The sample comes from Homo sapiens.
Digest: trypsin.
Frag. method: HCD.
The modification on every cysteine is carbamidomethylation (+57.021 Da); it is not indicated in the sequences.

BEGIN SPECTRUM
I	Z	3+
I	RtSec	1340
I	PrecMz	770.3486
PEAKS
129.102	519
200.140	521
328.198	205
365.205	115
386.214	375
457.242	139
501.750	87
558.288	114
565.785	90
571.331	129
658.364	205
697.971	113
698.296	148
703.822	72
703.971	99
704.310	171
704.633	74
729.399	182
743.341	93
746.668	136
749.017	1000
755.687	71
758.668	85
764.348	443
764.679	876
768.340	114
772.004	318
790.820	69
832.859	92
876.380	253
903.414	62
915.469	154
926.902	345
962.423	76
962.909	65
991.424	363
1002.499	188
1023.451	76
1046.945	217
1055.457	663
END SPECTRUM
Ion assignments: 386.214: y3; 571.331: y5; 658.364: y6; 729.399: y7; 365.205: y7^2; 915.469: y9; 1002.499: y10; 501.750: y10^2; 565.785: y11^2; 703.822: y13^2; 768.340: y14^2; 832.859: y15^2; 876.380: y16^2; 926.902: y17^2; 991.424: y18^2; 1055.457: y19^2; 703.971: y19^3; 746.668: y20^3; 200.140: b2; 328.198: b3; 457.242: b4; 558.288: b5; 903.414: b8; 790.820: b14^2; 962.423: b18^2; 1023.451: y19-64^2; 1046.945: y19-17^2; 749.017: precursor-64^3; 764.348: precursor-18^3; 764.679: precursor-17^3; 704.310: y19^3 M+1
Putative IDs:
#1 AKQETSEEM[Oxidation]EQSGEASGKPNR, confident, 99%
PTMs: oxidation on M9; Elemental formula: C90H149N29O40S; Theoretical neutral mass: 2308.0237 Da; Error: +0.1 ppm; Intensity explained: 84%; Bonds covered: 15 of 20; Species: Homo sapiens; Order taken from the database: M9-E10, G13-E14, G17-K18, P19-R21